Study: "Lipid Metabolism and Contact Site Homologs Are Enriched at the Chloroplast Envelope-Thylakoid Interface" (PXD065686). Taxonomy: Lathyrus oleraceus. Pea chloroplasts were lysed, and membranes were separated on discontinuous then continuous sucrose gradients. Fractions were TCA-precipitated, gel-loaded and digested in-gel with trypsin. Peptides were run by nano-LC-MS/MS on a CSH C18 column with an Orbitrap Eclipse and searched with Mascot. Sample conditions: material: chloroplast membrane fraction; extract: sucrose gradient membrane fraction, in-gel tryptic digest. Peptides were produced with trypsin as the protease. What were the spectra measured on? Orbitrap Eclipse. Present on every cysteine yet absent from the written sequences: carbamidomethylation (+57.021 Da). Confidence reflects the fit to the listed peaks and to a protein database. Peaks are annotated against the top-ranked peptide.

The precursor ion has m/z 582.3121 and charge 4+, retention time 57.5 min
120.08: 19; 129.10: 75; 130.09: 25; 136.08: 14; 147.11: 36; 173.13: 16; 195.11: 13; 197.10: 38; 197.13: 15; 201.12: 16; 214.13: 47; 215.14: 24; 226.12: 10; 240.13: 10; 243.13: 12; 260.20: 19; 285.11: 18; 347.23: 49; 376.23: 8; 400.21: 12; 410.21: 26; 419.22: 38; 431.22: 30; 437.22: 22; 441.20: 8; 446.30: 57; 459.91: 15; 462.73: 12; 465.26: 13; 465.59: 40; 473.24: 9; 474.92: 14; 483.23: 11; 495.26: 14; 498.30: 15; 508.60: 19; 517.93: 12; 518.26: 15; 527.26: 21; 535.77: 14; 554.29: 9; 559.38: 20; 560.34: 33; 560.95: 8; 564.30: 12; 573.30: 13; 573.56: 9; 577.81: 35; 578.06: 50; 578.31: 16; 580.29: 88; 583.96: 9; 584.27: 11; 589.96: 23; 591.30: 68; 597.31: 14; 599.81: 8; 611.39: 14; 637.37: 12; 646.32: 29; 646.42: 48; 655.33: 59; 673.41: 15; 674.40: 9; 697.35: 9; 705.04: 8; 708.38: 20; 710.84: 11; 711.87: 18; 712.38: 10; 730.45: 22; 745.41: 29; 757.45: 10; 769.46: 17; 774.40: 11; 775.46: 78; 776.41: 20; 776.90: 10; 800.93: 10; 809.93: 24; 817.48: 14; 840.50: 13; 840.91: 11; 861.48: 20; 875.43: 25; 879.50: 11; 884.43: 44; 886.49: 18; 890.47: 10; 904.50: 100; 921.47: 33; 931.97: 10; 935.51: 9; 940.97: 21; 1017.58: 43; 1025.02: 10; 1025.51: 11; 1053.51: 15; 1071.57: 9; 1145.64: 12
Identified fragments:
129.10: y1-H2O+
130.09: y1-NH3+
147.11: y1+
173.13: int. SI-CO
195.11: int. PP
197.10: b2-NH3+
201.12: int. SI
214.13: b2+
215.14: y4-NH3++
243.13: int. IE
260.20: y2+
347.23: y3+
410.21: b8-H2O++
419.22: b8++
437.22: b12+++
446.30: y4+
462.73: b9++
465.26: b5+
473.24: int. SEKQ
474.92: b13+++
495.26: int. PPGDK
517.93: b14+++
527.26: b10++
559.38: y5+
560.95: b15+++
577.81: prec-H2O++++
578.06: prec-NH3++++
580.29: b6+
589.96: b16+++
591.30: b11++
637.37: y11++
646.32: b12-H2O++
646.42: y6+
655.33: b12++
705.04: y19+++
708.38: b7+
711.87: b13++
745.41: y13++
757.45: y7-H2O+
775.46: y7+
800.93: y14-H2O++
809.93: y14++
840.91: b15++
875.43: b16-H2O++
884.43: b16++
886.49: y8-H2O+
904.50: y8+
931.97: b17-H2O++
940.97: b17++
1017.58: y9+
1025.02: b19-H2O++
1025.51: b19-NH3++
1053.51: b10+
1145.64: y10+
Rank 1: GRPPGDKESEKQIEESIVSLK - 99%
Calculated monoisotopic mass: 2325.2176 Da
Precursor error: +0.7 ppm
Intensity explained: 70%
Bond coverage: 17 of 20
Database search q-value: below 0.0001
Protein: Major facilitator superfamily (MFS) profile domain-containing protein (KIW84_075686, A0A9D4VW02)
Species: Pisum sativum
Measured neutral mass: 2325.219 Da
Stretches of unproven order: G1-R2, P3-G5